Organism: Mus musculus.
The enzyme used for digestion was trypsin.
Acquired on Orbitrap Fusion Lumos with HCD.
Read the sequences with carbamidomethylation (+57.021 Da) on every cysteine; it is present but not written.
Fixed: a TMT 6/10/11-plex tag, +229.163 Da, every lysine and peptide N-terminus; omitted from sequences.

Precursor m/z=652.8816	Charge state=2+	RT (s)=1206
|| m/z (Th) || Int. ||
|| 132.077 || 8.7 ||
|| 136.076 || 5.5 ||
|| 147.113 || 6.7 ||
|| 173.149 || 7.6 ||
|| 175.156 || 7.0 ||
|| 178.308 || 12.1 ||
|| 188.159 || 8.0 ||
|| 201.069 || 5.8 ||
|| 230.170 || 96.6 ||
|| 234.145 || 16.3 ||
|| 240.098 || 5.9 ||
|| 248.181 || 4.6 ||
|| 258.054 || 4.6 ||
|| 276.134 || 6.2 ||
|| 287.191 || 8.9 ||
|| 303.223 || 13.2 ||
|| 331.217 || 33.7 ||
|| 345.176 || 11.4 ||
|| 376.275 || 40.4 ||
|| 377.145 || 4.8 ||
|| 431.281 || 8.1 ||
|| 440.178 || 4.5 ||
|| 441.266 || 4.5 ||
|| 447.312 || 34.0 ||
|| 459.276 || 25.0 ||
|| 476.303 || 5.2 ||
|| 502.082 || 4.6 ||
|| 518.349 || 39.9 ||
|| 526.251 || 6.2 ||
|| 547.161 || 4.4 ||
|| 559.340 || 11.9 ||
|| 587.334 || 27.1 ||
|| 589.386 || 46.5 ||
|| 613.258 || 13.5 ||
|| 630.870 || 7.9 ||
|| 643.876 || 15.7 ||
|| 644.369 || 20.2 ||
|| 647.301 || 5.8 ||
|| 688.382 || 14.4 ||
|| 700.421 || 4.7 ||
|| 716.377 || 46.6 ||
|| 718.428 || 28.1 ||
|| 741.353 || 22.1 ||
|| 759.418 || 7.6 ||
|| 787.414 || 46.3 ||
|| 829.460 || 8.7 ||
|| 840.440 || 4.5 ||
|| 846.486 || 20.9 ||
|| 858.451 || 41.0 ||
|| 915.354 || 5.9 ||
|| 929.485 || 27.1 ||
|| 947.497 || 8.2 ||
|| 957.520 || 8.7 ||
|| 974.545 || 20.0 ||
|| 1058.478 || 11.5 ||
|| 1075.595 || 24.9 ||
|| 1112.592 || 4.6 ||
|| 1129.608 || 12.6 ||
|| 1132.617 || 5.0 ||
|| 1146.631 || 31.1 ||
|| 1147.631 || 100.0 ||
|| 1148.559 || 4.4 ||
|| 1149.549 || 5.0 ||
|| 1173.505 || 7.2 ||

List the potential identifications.
TQQEAAAK (high)

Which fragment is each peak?
230.17: whole tag, 303.22: a1, 331.22: b1, 376.28: y1, 431.28: a2, 441.27: b2-H2O, 447.31: y2, 459.28: b2, 518.35: y3, 559.34: a3, 587.33: b3, 589.39: y4, 643.88: precursor-H2O++, 644.37: precursor-NH3++, 688.38: a4, 700.42: y5-H2O, 716.38: b4, 718.43: y5, 759.42: a5, 787.41: b5, 829.46: y6-NH3, 840.44: b6-H2O, 846.49: y6, 858.45: b6, 929.49: b7, 957.52: y7-NH3, 974.55: y7

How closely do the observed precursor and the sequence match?
Compared with the calculated m/z (652.8824), the error amounts to -1.2 ppm.

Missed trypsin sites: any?
No site was missed.